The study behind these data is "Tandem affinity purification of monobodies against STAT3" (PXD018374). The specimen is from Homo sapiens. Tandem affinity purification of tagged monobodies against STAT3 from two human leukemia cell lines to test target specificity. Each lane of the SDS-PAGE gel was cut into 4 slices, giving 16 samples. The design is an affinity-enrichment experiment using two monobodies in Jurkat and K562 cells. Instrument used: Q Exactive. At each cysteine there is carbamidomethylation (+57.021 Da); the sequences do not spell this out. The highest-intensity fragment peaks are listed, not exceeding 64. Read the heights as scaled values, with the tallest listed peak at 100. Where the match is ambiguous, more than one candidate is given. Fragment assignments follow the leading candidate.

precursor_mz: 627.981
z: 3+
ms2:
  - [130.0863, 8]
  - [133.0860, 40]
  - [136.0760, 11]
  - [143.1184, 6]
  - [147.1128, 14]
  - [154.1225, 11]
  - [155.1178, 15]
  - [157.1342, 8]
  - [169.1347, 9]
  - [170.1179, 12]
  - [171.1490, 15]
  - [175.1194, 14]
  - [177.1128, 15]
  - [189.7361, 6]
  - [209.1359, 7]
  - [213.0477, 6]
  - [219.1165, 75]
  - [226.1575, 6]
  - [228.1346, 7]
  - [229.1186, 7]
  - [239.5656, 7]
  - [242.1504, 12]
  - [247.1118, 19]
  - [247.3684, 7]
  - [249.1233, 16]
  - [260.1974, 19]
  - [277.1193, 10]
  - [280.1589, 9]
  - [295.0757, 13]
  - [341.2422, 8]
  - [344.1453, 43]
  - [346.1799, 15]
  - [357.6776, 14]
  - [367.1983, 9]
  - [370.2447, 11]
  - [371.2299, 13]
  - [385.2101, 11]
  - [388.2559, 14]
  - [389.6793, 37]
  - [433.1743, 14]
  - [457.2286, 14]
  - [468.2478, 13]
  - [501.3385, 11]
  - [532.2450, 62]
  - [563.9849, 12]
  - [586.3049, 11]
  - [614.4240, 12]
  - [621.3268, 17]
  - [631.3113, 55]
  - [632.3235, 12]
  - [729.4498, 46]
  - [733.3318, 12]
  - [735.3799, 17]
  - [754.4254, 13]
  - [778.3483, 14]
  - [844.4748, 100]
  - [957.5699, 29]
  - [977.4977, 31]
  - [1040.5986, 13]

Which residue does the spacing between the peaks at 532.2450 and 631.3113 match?
The observed gap, 99.0663, agrees with the residue mass of valine (V), 99.0684.

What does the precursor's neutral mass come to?
1880.921 Da, i.e. (m/z − 1.00728) × 3.

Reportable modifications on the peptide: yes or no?
Yes. Present: oxidation on M1, oxidation on M7 and oxidation on M8.

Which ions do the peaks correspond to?
y1 +K 147.1128, y2 +L 260.1974, y3 +Q 388.2559, y4 +L 501.3385, y5 +L 614.4240, y6 +D 729.4498, y7 +D 844.4748, y8 +L 957.5699, b2 +M(+15.99)V 247.1118, b3 +V 346.1799, b5 +DA 532.2450, b6 +V 631.3113, b7 +M(+15.99) 778.3483, y1-NH3 130.0863, y3-H2O 370.2447, y3-NH3 371.2299, y9-CH4SO 1040.5986, b5-CH4SO 468.2478, a2 219.1165, internal LD 229.1186, internal LQ 242.1504, internal M(+15.99)M(+15.99) 295.0757, internal LDD 344.1453, internal VVDA 385.2101, internal DAVM(+15.99) 433.1743, internal LDDL 457.2286, b6 isotope 632.3235

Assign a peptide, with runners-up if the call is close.
1) M(+15.99)VVDAVM(+15.99)M(+15.99)LDDLLQLK | high

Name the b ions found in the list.
b2, b3, b5, b6 and b7.

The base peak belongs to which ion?
Identity of m/z 844.4748: y7 - the last 7 residues (DDLLQLK), charge 1+.

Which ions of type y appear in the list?
y1, y2, y3, y4, y5, y6, y7 and y8.

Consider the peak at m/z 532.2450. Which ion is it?
For m/z 532.2450, the assignment is b5: the first 5 residues (MVVDA), charge 1+.